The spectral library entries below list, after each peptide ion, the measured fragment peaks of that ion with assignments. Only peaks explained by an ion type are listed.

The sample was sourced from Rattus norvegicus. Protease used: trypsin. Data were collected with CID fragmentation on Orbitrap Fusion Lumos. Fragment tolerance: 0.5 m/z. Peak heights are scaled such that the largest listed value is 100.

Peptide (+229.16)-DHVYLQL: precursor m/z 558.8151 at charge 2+
242.10(10) y2-18
260.11(5) y2
372.84(15) b4^2+
429.29(14) b5^2+
454.16(3) a2
482.16(3) b2
493.32(100) b6^2+
550.03(26) precursor-18^2+
581.25(12) b3
744.39(17) b4
857.45(28) b5
858.34(2) b5 isotope
Confidence: secure

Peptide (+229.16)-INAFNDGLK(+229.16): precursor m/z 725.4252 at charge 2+
315.24(5) a1
343.28(11) b1
376.26(20) y1
377.28(4) y1 isotope
457.34(10) b2
489.42(3) y2
528.33(10) b3
546.36(100) y3
547.35(42) y3 isotope
658.41(4) b4-17
661.37(5) y4
675.39(10) b4
775.53(8) y5
789.54(5) b5
904.48(69) b6
905.46(79) y6-17
906.49(4) y6-17 isotope
922.64(8) y6
993.50(6) y7
1074.60(9) b8
1107.63(19) y8
Confidence: secure

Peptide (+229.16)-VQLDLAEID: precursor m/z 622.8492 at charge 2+
329.19(4) b1
376.28(34) y3
447.24(23) y4
560.27(16) y5
613.69(100) precursor-18^2+
685.20(10) b4
788.32(5) y7
798.30(30) b5
799.26(6) b5 isotope
869.36(28) b6
916.43(9) y8
Confidence: probable